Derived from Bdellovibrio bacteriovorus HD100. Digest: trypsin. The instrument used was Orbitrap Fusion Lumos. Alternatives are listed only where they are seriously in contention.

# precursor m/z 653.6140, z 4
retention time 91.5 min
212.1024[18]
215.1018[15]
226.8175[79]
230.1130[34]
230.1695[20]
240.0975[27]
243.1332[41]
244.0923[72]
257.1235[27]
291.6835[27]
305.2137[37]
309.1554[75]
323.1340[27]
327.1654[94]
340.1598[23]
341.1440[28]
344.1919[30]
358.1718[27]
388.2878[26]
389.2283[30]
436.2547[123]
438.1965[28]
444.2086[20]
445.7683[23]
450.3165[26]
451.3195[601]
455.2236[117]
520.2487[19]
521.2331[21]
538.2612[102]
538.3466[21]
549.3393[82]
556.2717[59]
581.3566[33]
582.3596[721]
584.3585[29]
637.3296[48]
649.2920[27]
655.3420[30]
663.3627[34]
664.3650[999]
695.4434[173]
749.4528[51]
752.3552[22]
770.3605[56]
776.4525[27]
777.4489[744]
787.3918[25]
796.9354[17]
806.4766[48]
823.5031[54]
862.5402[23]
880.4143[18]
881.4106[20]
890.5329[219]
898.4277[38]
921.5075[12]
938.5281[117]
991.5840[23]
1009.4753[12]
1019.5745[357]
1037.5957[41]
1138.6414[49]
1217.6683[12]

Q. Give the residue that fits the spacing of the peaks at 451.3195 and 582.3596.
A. The spacing comes out at 131.0401. That corresponds to methionine (M), residue mass 131.0405.

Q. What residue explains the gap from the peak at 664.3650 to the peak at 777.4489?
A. The gap equals 113.0839 and corresponds to leucine or isoleucine (L/I), which has a residue mass of 113.0841.

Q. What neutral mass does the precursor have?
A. 2610.427 Da; that is (m/z − 1.00728) times 4.

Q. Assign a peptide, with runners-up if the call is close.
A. {"(+304.21)-MLDILEPTQQTVDQLMK(+304.21)": "99%"}

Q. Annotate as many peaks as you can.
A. b3 at 664.3650, b4 at 777.4489, y2 at 582.3596, y1 at 451.3195, b6 at 1019.5745, b5 at 890.5329, y3 at 695.4434, b1 at 436.2547, internal PTQQ at 455.2236, y5 at 938.5281, internal PTQ at 327.1654, b2 at 549.3393, internal PTQ-H2O at 309.1554, internal DQ at 244.0923, internal PTQQT at 556.2717, y4 at 823.5031, a4 at 749.4528, y7 at 1138.6414, y4-NH3 at 806.4766, internal LE at 243.1332, y6 at 1037.5957, whole tag at 305.2137, internal TQ at 230.1130, internal PTQQTV at 655.3420, internal TQQ at 358.1718, internal QQ at 257.1235, y2 2+ at 291.6835, a5 at 862.5402, a6 at 991.5840, internal TQQ-H2O at 340.1598, internal QTVD at 444.2086, internal TQ-H2O at 212.1024, y11 2+ at 796.9354, internal VD at 215.1018, b8 at 1217.6683, y5-NH3 at 921.5075

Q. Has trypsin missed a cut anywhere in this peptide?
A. Zero.

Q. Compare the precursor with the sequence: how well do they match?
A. The error is +0.4 ppm relative to the theoretical m/z of 653.6137.